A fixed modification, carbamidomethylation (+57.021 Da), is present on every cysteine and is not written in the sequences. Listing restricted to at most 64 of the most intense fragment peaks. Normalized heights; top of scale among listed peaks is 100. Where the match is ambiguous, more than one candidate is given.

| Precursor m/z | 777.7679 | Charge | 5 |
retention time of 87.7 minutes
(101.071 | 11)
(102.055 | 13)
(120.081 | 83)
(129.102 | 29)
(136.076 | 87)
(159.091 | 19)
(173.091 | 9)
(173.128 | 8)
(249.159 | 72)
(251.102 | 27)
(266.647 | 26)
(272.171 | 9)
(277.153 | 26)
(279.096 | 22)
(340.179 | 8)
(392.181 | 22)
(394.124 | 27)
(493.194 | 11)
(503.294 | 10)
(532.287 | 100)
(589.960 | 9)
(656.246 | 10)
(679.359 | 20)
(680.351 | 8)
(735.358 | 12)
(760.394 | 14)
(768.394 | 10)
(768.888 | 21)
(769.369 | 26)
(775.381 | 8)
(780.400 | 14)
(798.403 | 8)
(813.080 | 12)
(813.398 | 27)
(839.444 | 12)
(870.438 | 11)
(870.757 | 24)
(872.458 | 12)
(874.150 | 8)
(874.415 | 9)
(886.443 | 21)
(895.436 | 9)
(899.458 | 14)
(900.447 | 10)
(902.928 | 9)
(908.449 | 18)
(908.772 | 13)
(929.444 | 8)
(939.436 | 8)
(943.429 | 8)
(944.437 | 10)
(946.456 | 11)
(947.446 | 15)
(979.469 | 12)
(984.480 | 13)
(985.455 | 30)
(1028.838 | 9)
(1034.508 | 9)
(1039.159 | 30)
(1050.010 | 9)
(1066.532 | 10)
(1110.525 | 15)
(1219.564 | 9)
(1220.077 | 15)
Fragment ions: 272.171 y2+ +PR; 532.287 y4+ +PY; 266.647 y4++; 679.359 y5+ +F; 340.179 y5++; 780.400 y6+ +T; 895.436 y7+ +D; 899.458 y16++; 1050.010 y19++ +GEN[Deamidated]; 1220.077 y22++ +PDK; 908.772 y25+++ +LGD; 277.153 b2+ +IY; 392.181 b3+ +D; 1219.564 y11-H2O+; 249.159 a2+; 251.102 internal YD-CO; 279.096 internal YD; 394.124 internal DYD; 493.194 internal DYDV; 102.055 imm(E); 120.081 imm(F); 136.076 imm(Y)
Peptide call: IYDYDVYNDLGDPDKGEN[Deamidated]HARPVLGGN[Deamidated]DTFPYPR (confidence 45%) / IYDYDVYNDLGDPDKGENHARPVLGGN[Deamidated]DTFPYPR isolated at M+1 (confidence 30%)
Either deamidation, or the instrument picked a heavier isotope.
Precursor neutral mass: 3883.803 Da

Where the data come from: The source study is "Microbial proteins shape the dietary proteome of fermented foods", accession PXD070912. Recorded for this sample: material: tempeh; extract: SDS lysate, S-Trap tryptic peptides. Cleaved with trypsin. Measured on Orbitrap Exploris 480 (HCD).